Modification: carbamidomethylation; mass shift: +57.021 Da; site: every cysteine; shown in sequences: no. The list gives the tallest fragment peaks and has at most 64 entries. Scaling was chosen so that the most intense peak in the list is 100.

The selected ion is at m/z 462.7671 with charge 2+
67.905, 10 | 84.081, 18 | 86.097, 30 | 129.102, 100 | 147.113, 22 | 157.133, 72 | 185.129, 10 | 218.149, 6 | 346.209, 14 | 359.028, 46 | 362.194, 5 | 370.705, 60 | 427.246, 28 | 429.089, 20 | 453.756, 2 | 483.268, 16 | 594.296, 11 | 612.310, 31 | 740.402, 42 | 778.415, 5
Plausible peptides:
  ALKEHGAAK - secure, 99%
Modifications: none | Formula: C40H69N13O12 | Precursor mass error: +0.8 ppm | Explained intensity: 86% | Cleavages seen: 7 of 8 | From protein: Ribose-phosphate pyrophosphokinase (prs, Q88PX6) | Residues: 234-242 | Species: Pseudomonas putida | Neutral mass: 923.520 Da | Stretches of unproven order: G6-A7
Fragment annotation: imm K-17 (84.081), imm L/I (86.097), y_1-18 (129.102), y_1 (147.113), a_2 (157.133), b_2 (185.129), y_2 (218.149), y_4 (346.209), y_7-17^2 (362.194), y_7^2 (370.705), y_8^2 (427.246), parent-18^2 (453.756), y_5 (483.268), y_6-18 (594.296), y_6 (612.310), y_7 (740.402), b_8 (778.415)

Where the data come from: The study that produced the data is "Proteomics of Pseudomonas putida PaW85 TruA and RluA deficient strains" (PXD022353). Sampled organism(s): Pseudomonas putida KT2440. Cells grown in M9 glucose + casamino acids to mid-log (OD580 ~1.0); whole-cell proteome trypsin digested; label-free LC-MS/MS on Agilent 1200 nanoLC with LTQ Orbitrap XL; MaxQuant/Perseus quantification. Digested with trypsin. MS/MS acquired on LTQ Orbitrap XL.